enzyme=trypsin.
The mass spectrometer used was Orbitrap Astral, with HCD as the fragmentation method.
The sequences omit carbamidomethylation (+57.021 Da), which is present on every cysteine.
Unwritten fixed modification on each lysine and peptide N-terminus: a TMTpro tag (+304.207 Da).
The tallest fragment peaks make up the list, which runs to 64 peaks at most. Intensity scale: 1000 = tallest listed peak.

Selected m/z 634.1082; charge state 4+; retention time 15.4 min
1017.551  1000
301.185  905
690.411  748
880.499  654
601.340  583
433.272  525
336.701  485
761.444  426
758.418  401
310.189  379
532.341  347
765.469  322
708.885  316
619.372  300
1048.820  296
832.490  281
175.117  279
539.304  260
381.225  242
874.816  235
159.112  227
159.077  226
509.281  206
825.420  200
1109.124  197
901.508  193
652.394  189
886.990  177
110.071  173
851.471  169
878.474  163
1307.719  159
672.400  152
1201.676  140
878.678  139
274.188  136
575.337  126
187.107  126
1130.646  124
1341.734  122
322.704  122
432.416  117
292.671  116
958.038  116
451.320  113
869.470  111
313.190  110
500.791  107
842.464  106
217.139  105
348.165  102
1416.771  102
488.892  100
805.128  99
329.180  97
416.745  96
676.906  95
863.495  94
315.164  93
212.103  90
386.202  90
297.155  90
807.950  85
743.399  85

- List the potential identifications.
  QVSAAASVVSQALHDLLQHVR (confidence 99%)

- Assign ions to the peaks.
  H immonium = 110.071, internal SA = 159.077, internal VS-CO = 159.112, y1 = 175.117, internal VS = 187.107, y2 = 274.188, internal VSQ-H2O = 297.155, internal VSQ = 315.164, internal VSAA = 329.180, internal VSQA = 386.202, b1 = 433.272, y8++ = 509.281, b2 = 532.341, y4 = 539.304, y10++ = 601.340, b3 = 619.372, y5 = 652.394, b4-H2O = 672.400, b4 = 690.411, y12++ = 708.885, y13++ = 758.418, b5 = 761.444, y6 = 765.469, y14++ = 807.950, b6 = 832.490, y15-H2O++ = 842.464, y15++ = 851.471, y16-NH3++ = 878.474, y7 = 880.499, y16++ = 886.990, b7-H2O = 901.508, y18++ = 958.038, y8 = 1017.551, y9 = 1130.646, y10 = 1201.676, y12 = 1416.771